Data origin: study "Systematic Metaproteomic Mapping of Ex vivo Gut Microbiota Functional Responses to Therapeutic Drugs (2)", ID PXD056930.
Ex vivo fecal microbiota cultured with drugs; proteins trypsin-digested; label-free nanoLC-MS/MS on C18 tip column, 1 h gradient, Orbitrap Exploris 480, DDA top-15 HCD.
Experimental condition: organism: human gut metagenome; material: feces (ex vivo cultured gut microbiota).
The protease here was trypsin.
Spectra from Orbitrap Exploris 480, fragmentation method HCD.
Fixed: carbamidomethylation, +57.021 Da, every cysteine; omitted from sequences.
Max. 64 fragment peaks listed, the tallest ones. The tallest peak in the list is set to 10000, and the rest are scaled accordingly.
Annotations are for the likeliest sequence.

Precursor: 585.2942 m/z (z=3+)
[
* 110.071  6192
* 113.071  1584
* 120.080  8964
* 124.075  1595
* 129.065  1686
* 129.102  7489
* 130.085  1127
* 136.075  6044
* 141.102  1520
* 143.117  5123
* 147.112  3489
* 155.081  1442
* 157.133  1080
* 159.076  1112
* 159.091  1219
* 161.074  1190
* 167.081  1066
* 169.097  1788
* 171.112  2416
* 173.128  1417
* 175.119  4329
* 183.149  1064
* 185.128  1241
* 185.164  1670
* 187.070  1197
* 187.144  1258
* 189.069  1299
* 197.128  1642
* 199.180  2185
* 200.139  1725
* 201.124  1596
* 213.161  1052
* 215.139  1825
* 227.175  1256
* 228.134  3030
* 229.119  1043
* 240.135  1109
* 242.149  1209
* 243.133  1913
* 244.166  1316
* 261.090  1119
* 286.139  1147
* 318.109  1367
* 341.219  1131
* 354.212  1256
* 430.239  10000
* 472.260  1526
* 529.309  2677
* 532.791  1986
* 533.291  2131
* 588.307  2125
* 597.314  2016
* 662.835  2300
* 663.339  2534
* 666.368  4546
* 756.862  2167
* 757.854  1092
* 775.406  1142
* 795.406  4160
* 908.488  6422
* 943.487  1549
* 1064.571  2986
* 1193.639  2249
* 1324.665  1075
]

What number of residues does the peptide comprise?
17 residues in total.

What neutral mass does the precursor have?
1752.861 Da, which is the difference m/z − 1.00728 multiplied by 3.

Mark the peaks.
110.071: imm. H; 129.065: b2; 175.119: y1; 228.134: internal-GLG; 242.149: b3; 286.139: internal-EGV; 318.109: internal-MEG; 430.239: y4; 529.309: y5; 532.791: y10^2; 533.291: y10^2 13C; 588.307: y11-H2O^2; 597.314: y11^2; 666.368: y6; 756.862: y14^2; 795.406: y7; 908.488: y8; 1064.571: y10; 1193.639: y11; 1324.665: y12

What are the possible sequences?
AGLGMMEGVLEHVPSAR, 99%

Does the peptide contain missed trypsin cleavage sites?
None present.

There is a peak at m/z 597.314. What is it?
m/z 597.314 is identified as y11^2, representing the last 11 residues (EGVLEHVPSAR), charge 2+.

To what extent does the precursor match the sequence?
From the calculated m/z, 585.2956, an error of -2.5 ppm follows.